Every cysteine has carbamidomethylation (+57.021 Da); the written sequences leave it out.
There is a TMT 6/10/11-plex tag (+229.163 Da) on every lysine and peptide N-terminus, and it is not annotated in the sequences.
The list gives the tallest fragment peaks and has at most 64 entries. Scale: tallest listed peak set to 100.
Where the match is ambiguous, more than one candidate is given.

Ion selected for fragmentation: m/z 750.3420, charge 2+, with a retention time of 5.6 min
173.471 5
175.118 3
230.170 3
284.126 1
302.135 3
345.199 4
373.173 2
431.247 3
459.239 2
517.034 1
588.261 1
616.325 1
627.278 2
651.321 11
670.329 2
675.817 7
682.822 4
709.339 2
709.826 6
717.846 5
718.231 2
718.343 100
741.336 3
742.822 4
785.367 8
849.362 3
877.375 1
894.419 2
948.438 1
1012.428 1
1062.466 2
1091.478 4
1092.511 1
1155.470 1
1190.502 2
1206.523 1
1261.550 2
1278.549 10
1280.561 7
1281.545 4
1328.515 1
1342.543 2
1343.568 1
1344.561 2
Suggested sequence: DNM[Oxidation]QDYNQAR [very strong, 99%]
Monoisotopic mass: 1498.6673 Da | Precursor mass error: +1.4 ppm | Explained intensity: 64% | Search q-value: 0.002 | Source protein: protein disulfide-isomerase (CHLRE_01g033550v5, A8HQT1) | Position in protein: 125-134 | Protein's organism: Chlamydomonas reinhardtii | Neutral mass: 1498.669 Da
Annotated peaks:
175.118 y1
230.170 intact tag
345.199 b1
431.247 a2
459.239 b2
588.261 b3-H2O
651.321 y5
718.343 parent-CH4SO++
741.336 parent-H2O++
785.367 b5-CH4SO
849.362 b5
877.375 y7-NH3
894.419 y7
1012.428 b6
1062.466 b7-CH4SO
1155.470 y9

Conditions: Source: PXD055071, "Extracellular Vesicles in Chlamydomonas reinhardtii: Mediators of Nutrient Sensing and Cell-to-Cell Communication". Origin (species): Chlamydomonas reinhardtii. Cells grown in TAP or nitrogen-free TAP under continuous light at 25 °C; extracellular vesicles isolated from culture medium and proteins analysed by LC-MS/MS on an Orbitrap Fusion. Experimental condition: material: extracellular vesicles from culture medium. Cleavage enzyme: trypsin. Acquisition details: instrument Orbitrap Fusion, fragmentation HCD.